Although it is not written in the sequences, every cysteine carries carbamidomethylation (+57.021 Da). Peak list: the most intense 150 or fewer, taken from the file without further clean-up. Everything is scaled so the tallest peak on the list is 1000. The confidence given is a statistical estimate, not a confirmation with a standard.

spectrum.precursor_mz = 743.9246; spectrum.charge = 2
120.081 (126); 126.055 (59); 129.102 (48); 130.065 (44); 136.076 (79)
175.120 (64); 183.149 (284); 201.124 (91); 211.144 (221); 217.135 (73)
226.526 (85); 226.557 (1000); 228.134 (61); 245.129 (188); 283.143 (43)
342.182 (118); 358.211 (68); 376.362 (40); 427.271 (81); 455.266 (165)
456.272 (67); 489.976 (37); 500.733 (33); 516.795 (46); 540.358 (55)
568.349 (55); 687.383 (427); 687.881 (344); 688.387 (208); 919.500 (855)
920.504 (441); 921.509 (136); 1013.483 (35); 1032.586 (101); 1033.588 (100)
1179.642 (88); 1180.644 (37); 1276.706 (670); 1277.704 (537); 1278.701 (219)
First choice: LPPFLPGQYISVR - 0.99
PTMs: none; Theoretical neutral mass: 1485.8344 Da; Mass error: +0.2 ppm; Intensity explained: 79%; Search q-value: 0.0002; Protein match: nitric oxide dioxygenase (FOMPIDRAFT_1133164, S8DUY9)
Fragment annotation: Imm-F 120.081 | Imm-Y 136.076 | y1 175.120 | a2 183.149 | internal IS 201.124 | b2 211.144 | internal PF-CO 217.135 | internal PF 245.129 | internal PGQ 283.143 | internal PPF 342.182 | internal PFL 358.211 | a4 427.271 | b4 455.266 | b4 M+1 456.272 | y9^2+ 516.795 | a5 540.358 | b5 568.349 | y12^2+ 687.383 | y12^2+ M+1 687.881 | y12^2+ M+2 688.387 | y8 919.500 | y8 M+1 920.504 | y8 M+2 921.509 | y9 1032.586 | y9 M+1 1033.588 | y11 1276.706 | y11 M+1 1277.704 | y11 M+2 1278.701

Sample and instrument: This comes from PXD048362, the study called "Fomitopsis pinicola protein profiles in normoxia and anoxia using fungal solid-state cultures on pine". The sample was obtained from Fomitopsis pinicola. Proteolytic enzyme: trypsin. These spectra were measured on Orbitrap Exploris 480.